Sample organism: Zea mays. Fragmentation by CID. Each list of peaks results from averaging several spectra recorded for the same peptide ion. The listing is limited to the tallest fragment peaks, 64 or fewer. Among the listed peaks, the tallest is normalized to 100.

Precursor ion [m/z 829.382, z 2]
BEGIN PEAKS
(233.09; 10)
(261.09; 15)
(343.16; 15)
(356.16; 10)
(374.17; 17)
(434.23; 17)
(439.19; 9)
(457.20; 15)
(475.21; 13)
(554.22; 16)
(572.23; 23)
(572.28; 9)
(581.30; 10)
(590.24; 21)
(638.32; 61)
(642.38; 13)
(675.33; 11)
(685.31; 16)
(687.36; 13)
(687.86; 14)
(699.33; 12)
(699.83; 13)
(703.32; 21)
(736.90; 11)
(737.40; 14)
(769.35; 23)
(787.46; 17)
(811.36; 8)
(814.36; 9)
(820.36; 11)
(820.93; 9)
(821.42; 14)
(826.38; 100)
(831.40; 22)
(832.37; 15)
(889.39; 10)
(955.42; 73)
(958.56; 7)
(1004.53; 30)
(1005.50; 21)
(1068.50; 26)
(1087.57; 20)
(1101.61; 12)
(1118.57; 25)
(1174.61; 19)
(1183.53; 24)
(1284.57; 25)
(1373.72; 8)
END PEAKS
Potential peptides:
1. EMLTDLEGMGFSTAR: high
Modified residues: none; Share of listed intensity explained: 65%; Bonds covered: 10 of 14; Stretches of unproven order: E1-M2, S12-R15
Identified fragments:
BEGIN PEAKS
(233.09; 10) [a2]
(261.09; 15) [b2]
(343.16; 15) [?]
(356.16; 10) [b3-18]
(374.17; 17) [b3]
(434.23; 17) [y4]
(439.19; 9) [?]
(457.20; 15) [b4-18]
(475.21; 13) [b4]
(554.22; 16) [?]
(572.23; 23) [b5-18]
(572.28; 9) [?]
(581.30; 10) [y5]
(590.24; 21) [b5]
(638.32; 61) [y6]
(642.38; 13) [?]
(675.33; 11) [a6]
(685.31; 16) [b6-18]
(687.36; 13) [?]
(687.86; 14) [?]
(699.33; 12) [y13^2]
(699.83; 13) [y13^2 13C]
(703.32; 21) [b6]
(736.90; 11) [?]
(737.40; 14) [?]
(769.35; 23) [y7]
(787.46; 17) [?]
(811.36; 8) [?]
(814.36; 9) [b7-18]
(820.36; 11) [parent-18^2]
(820.93; 9) [?]
(821.42; 14) [?]
(826.38; 100) [y8]
(831.40; 22) [?]
(832.37; 15) [b7]
(889.39; 10) [b8]
(955.42; 73) [y9]
(958.56; 7) [?]
(1004.53; 30) [?]
(1005.50; 21) [?]
(1068.50; 26) [y10]
(1087.57; 20) [?]
(1101.61; 12) [?]
(1118.57; 25) [?]
(1174.61; 19) [?]
(1183.53; 24) [y11]
(1284.57; 25) [y12]
(1373.72; 8) [?]
END PEAKS